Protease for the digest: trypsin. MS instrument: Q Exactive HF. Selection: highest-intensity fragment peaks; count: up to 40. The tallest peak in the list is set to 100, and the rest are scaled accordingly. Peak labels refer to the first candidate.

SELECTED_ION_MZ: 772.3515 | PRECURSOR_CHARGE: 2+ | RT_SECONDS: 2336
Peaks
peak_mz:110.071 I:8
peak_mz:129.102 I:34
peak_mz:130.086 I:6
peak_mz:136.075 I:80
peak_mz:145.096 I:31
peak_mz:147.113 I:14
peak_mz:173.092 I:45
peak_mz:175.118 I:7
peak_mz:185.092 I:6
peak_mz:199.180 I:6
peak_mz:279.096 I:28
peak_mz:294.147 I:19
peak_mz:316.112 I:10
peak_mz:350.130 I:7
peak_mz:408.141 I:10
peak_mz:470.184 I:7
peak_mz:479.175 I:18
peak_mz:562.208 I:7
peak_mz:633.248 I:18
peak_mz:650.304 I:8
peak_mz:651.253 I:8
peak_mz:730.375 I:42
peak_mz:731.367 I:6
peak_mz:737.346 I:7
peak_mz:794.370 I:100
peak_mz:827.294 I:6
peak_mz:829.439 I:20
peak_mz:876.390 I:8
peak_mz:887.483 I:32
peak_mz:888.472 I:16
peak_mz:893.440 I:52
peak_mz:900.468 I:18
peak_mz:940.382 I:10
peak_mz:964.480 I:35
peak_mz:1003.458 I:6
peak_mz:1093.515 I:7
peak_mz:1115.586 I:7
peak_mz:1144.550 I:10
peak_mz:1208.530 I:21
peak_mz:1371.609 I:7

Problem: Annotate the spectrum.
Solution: y7 = 794.370, imm. Y = 136.075, y8 = 893.440, b2 = 173.092, y7-64 = 730.375, y9 = 964.480, y1-18 = 129.102, a2 = 145.096, internal-YD = 279.096, y11 = 1208.530, y8-64 = 829.439, y2 = 294.147, internal-AYDE = 479.175, b6-18 = 633.248, y1 = 147.113, internal-YDE = 408.141, internal-DEA = 316.112, y11-64 = 1144.550, b6 = 651.253, y10 = 1093.515, b5-18 = 562.208, y6 = 737.346, y12 = 1371.609, y1-17 = 130.086

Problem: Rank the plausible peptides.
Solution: TAYDEAVGSNELM(ox)K [99%]

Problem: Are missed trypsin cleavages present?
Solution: No missed sites.

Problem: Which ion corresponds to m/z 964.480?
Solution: What appears at m/z 964.480 is y9, namely the last 9 residues (AVGSNELMK), charge 1+.